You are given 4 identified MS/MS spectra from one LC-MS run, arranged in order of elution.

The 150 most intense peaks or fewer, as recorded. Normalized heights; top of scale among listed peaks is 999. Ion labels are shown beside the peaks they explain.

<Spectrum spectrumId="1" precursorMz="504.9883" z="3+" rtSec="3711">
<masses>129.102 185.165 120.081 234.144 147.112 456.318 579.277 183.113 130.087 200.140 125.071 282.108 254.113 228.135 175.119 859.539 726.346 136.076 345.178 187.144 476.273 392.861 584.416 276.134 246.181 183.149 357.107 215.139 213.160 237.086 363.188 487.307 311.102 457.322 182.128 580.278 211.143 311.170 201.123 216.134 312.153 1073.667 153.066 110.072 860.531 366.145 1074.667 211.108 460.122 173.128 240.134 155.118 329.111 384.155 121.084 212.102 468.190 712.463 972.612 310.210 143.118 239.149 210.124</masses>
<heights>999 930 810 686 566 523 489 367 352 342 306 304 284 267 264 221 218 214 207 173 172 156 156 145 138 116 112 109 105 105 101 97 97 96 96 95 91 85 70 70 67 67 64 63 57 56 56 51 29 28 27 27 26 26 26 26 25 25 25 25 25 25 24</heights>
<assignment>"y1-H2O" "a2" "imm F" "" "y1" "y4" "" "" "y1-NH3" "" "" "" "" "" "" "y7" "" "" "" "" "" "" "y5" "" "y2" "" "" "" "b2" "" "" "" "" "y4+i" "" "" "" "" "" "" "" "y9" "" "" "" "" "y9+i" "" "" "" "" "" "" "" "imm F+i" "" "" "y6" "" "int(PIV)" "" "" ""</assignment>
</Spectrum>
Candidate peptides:
- LVQVTLFQKPIVK 99%
Backbone bonds with an ion: 8 of 12; Measured neutral mass: 1511.943 Da

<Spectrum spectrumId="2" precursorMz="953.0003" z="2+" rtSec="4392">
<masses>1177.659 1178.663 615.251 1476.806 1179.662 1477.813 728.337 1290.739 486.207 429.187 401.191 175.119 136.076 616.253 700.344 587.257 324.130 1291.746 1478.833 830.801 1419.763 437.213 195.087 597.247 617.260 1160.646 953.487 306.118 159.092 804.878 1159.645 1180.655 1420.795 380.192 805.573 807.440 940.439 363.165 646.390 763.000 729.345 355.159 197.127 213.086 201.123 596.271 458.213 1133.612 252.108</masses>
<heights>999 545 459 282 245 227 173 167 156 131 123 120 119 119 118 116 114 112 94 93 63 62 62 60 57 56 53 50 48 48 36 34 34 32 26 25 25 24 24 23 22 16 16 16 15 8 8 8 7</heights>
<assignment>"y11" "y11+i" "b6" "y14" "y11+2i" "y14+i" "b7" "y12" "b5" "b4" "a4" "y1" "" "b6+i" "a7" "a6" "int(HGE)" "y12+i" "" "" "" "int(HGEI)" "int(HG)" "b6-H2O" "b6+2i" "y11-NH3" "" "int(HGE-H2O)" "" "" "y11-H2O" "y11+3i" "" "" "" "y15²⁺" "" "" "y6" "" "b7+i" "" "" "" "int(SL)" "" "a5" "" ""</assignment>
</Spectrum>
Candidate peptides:
- SGFHGEIPTSFVGLTSLR 90%
Backbone bonds with an ion: 7 of 17; Measured neutral mass: 1903.986 Da

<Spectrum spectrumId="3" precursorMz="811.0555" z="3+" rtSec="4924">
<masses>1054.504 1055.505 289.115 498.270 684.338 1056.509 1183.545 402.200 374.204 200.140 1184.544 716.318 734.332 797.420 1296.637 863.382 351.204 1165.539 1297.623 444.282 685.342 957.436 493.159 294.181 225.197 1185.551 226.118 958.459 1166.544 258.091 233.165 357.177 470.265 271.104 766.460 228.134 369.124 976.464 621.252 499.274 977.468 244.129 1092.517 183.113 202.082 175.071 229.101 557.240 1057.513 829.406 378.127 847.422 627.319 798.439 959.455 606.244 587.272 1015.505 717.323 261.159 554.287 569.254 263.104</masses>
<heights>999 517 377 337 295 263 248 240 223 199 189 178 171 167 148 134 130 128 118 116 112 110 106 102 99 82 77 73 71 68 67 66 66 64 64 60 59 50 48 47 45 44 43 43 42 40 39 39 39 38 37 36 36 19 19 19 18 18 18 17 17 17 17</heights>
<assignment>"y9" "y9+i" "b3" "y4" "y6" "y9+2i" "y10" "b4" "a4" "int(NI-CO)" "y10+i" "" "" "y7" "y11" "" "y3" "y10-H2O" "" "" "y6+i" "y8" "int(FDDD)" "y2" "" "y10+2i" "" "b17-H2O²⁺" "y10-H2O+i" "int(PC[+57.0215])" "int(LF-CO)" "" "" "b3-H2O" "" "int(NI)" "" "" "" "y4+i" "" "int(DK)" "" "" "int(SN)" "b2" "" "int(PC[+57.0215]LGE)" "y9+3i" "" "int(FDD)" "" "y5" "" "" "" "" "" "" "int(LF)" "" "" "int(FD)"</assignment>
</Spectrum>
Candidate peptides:
- SSNILFDDDKIEPC[+57.0215]LGEFGFK 99%
Backbone bonds with an ion: 13 of 20; Measured neutral mass: 2430.145 Da

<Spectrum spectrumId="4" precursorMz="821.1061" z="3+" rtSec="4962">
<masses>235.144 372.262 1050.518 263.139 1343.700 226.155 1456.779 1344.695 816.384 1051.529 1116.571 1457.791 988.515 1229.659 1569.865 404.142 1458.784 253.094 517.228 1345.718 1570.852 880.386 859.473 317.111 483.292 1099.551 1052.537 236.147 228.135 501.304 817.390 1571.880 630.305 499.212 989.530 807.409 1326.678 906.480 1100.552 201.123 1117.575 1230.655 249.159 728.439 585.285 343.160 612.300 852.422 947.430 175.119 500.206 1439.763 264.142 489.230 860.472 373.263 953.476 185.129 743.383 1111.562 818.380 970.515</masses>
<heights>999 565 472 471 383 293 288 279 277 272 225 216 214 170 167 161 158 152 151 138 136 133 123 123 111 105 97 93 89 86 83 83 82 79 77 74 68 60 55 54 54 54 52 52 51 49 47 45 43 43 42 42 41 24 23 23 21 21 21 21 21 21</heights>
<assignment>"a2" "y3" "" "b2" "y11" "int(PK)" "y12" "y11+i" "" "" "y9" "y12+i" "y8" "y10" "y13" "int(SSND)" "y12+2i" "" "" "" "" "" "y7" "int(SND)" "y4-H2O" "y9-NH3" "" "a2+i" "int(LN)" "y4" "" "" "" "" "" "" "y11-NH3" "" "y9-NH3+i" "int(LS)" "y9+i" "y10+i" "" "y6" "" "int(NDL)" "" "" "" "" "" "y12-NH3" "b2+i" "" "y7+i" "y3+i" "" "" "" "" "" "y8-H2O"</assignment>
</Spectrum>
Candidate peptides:
- VYLSSNDLLLNLQEMNLEPKK 99%
Backbone bonds with an ion: 11 of 20; Measured neutral mass: 2460.296 Da

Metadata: Organism of origin: Arabidopsis thaliana. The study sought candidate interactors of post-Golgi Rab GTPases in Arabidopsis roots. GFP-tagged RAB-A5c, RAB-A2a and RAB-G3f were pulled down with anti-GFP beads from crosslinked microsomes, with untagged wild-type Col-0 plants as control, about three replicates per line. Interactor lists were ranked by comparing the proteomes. Conditions of this sample: strain: Col-0; material: roots; treatment: naphthyl acetic acid; dose: 5 µM; time: 3 days after treatment (17 days growth); medium: 0.3x Murashige and Skoog, 1% sucrose, liquid; extract: anti-GFP co-immunoprecipitation of crosslinked microsomes. Protease for the digest: trypsin. The mass spectrometer was Q Exactive.